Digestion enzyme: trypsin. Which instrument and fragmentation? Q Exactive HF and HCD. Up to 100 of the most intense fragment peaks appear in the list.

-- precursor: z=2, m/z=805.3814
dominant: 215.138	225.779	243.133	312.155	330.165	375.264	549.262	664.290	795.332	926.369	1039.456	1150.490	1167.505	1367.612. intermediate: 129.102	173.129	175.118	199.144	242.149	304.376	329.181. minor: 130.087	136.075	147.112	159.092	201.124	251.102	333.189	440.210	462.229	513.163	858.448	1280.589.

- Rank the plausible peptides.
  #1 IESIQLMMDSETGR 99%

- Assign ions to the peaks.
  internal SI-28: 173.129
y1: 175.118
internal SI: 201.124
a2: 215.138
internal IQ: 242.149
b2: 243.133
b3-18: 312.155
internal SIQ: 329.181
b3: 330.165
y3: 333.189
y4: 462.229
y5: 549.262
y6: 664.290
y7: 795.332
y8: 926.369
y9: 1039.456
y10-17: 1150.490
y10: 1167.505
y11: 1280.589
y12: 1367.612

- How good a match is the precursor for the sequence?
  That is an error of -0.3 ppm, since the calculated m/z is 805.3816.

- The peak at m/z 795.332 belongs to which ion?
  The peak at m/z 795.332 is the ion y7, which here means the last 7 residues (MDSETGR), charge 1+.

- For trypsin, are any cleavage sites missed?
  Missed sites: 0.

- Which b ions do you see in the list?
  b2 and b3.